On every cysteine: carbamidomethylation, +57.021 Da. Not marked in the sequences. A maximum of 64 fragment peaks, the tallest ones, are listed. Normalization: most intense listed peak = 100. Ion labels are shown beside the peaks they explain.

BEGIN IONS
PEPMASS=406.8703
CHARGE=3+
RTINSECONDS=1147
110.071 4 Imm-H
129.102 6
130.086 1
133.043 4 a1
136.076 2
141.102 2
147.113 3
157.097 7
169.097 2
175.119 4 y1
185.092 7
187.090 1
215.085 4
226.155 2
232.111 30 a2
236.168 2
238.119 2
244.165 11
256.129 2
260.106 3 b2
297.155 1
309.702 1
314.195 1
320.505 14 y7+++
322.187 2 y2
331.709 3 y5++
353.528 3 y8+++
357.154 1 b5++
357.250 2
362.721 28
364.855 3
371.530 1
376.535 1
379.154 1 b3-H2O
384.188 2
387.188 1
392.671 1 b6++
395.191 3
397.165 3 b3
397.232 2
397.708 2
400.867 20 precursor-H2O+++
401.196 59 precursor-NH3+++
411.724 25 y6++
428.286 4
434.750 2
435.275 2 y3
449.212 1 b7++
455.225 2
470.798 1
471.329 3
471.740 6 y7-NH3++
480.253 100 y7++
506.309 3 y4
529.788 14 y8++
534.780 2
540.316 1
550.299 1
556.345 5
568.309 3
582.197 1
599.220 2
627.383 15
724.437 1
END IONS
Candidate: CVHCRALFR
Probability: 0.99
Mods: only the fixed ones | Calculated mass: 1217.5910 Da | Residues whose order the peaks leave open: none

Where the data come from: Experimental condition: run type: standard. Fragmentation by HCD. The peptides are synthetic standards.